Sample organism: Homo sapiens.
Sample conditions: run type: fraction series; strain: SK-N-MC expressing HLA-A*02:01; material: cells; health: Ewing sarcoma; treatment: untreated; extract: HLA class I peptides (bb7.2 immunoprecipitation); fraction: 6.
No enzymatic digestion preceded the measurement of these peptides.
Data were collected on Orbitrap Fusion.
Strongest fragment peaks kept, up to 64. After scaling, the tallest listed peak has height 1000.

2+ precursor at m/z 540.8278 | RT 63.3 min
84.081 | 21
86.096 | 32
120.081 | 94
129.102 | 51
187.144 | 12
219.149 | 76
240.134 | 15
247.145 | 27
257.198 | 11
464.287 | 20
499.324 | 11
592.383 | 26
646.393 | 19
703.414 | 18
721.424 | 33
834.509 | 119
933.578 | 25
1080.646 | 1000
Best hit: FVLEKKFGI (very high, 99%)
PTMs: none
Calculated mass: 1079.6379 Da
Mass error: +2.9 ppm
Explained intensity: 93%
Bond coverage: 5 of 8
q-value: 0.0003
Protein match: Melanoma-associated antigen D1 (MAGED1, Q9Y5V3)
Measured neutral mass: 1079.641 Da
Order not shown by the fragments: K6-I9
Peak identities:
84.081 | 21 [imm K-NH3]
86.096 | 32 [imm L/I]
120.081 | 94 [imm F]
129.102 | 51 [?]
187.144 | 12 [?]
219.149 | 76 [a2]
240.134 | 15 [?]
247.145 | 27 [b2]
257.198 | 11 [?]
464.287 | 20 [y4]
499.324 | 11 [int(LEKK)]
592.383 | 26 [y5]
646.393 | 19 [?]
703.414 | 18 [y6-H2O]
721.424 | 33 [y6]
834.509 | 119 [y7]
933.578 | 25 [y8]
1080.646 | 1000 [precursor]